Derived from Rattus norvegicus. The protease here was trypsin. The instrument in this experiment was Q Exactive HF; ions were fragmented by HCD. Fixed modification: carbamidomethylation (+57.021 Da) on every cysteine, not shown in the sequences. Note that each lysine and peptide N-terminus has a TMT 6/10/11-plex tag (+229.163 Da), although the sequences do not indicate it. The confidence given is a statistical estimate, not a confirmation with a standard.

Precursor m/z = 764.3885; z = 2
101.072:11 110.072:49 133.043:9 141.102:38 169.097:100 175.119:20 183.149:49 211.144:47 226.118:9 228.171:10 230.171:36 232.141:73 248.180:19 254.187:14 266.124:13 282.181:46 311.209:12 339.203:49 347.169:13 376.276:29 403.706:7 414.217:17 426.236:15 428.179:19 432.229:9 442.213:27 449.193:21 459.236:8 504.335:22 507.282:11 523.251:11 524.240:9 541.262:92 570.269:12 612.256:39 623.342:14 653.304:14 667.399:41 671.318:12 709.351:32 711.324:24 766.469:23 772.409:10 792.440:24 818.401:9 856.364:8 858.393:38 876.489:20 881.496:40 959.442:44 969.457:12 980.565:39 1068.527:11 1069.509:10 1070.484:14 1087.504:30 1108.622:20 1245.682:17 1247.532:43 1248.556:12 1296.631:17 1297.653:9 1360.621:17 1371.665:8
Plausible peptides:
- SDCTYIVLN[Deamidated]GR	strong
Modifications: deamidation on N9; Formula: C62[13C]4H107N16[15N]O22S; Calculated monoisotopic mass: 1526.7602 Da; Precursor mass error: +1.5 ppm; Share of listed intensity explained: 14%; Neutral mass: 1526.762 Da
Identified fragments:
101.072 11 unassigned
110.072 49 unassigned
133.043 9 imm C(cam)
141.102 38 unassigned
169.097 100 unassigned
175.119 20 y1+
183.149 49 unassigned
211.144 47 unassigned
226.118 9 unassigned
228.171 10 unassigned
230.171 36 tag ion
232.141 73 y2+
248.180 19 unassigned
254.187 14 unassigned
266.124 13 unassigned
282.181 46 unassigned
311.209 12 unassigned
339.203 49 unassigned
347.169 13 y3+
376.276 29 unassigned
403.706 7 unassigned
414.217 17 b2-H2O+
426.236 15 unassigned
428.179 19 unassigned
432.229 9 b2+
442.213 27 unassigned
449.193 21 unassigned
459.236 8 unassigned
504.335 22 unassigned
507.282 11 unassigned
523.251 11 unassigned
524.240 9 unassigned
541.262 92 unassigned
570.269 12 unassigned
612.256 39 unassigned
623.342 14 unassigned
653.304 14 unassigned
667.399 41 unassigned
671.318 12 unassigned
709.351 32 unassigned
711.324 24 unassigned
766.469 23 unassigned
772.409 10 unassigned
792.440 24 unassigned
818.401 9 unassigned
856.364 8 b5+
858.393 38 unassigned
876.489 20 unassigned
881.496 40 unassigned
959.442 44 unassigned
969.457 12 b6+
980.565 39 unassigned
1068.527 11 b7+
1069.509 10 unassigned
1070.484 14 unassigned
1087.504 30 unassigned
1108.622 20 unassigned
1245.682 17 unassigned
1247.532 43 unassigned
1248.556 12 unassigned
1296.631 17 b9+
1297.653 9 unassigned
1360.621 17 unassigned
1371.665 8 unassigned